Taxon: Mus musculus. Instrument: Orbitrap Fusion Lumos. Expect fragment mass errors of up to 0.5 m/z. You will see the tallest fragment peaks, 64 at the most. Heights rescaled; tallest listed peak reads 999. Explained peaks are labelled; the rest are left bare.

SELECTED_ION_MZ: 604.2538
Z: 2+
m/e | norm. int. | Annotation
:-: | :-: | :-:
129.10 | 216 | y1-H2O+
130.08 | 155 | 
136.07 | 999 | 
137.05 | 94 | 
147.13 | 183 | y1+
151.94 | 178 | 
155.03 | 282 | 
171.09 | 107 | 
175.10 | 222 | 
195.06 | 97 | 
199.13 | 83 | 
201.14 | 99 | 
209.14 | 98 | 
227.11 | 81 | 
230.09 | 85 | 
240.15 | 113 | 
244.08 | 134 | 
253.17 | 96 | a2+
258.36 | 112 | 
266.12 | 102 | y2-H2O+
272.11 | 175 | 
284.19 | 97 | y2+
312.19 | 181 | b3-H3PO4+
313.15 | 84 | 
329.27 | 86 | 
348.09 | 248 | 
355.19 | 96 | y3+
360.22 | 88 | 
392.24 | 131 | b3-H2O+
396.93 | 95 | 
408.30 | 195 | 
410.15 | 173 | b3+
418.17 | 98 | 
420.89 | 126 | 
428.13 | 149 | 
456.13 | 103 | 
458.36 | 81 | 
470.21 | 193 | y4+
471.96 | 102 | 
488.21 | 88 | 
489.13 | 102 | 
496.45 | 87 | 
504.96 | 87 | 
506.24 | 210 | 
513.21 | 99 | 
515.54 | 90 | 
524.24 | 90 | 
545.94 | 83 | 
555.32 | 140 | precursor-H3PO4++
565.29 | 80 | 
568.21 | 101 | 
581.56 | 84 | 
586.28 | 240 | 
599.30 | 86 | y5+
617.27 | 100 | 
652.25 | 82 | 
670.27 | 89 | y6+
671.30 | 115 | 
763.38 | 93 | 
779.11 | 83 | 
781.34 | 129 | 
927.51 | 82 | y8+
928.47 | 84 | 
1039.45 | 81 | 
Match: S(ph)IEQAEDAHK, 99%
Elemental formula: C46H75N14O22P
Monoisotopic mass: 1206.4918 Da
Intensity explained: 22%
Protein's organism: Mus musculus
Neutral mass: 1206.493 Da
Order taken from the database: S1-I2